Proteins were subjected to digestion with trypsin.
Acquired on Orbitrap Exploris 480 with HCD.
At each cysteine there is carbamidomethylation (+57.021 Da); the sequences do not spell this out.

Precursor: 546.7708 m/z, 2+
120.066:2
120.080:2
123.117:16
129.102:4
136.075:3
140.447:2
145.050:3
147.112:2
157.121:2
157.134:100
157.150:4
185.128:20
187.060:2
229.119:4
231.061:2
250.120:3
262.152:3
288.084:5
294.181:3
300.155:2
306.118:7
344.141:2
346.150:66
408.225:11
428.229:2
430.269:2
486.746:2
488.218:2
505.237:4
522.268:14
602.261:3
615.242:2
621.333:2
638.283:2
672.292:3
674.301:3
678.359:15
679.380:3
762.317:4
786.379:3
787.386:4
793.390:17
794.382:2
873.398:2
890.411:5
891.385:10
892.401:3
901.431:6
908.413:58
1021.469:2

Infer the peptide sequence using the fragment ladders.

For precursor m/z 546.7708 and charge 2+: neutral mass 1091.527 Da.

y series read C-terminus first; origin at water plus a proton (19.018):
y1 147.112: +128.094 = K
y2 294.181: +147.069 = F
y3 408.225: +114.044 = N
y4 522.268: +114.043 = N
y5 621.333: +99.065 = V
y6 678.359: +57.026 = G
y7 793.390: +115.031 = D
y8 908.413: +115.023 = D
MH+ - last y ion: 184.12 = a gap, perhaps A + L/I

b series, N-terminal end first, starting from the mass of a proton (1.007):
b2 185.128: +184.121 = a gap, perhaps A + L/I
b3 300.155: +115.027 = D

These singly charged ions give only part of the sequence: <gap 184.121>DDGVNNFK.

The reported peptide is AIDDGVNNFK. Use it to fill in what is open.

AI accounts for the 184.121 gap (calc. 184.121).
Total: 1091.525 Da calculated, 1091.527 Da from the precursor.

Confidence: 0.99
Labelled peaks:
ion	m/z
immonium F	120.080
y1-H2O	129.102
y1	147.112
a2	157.134
b2	185.128
internal ID	229.119
internal DD	231.061
internal DDG	288.084
y2	294.181
b3	300.155
y3	408.225
y4-NH3	505.237
y4	522.268
y5	621.333
y6	678.359
y7	793.390
y8-H2O	890.411
y8-NH3	891.385
y8	908.413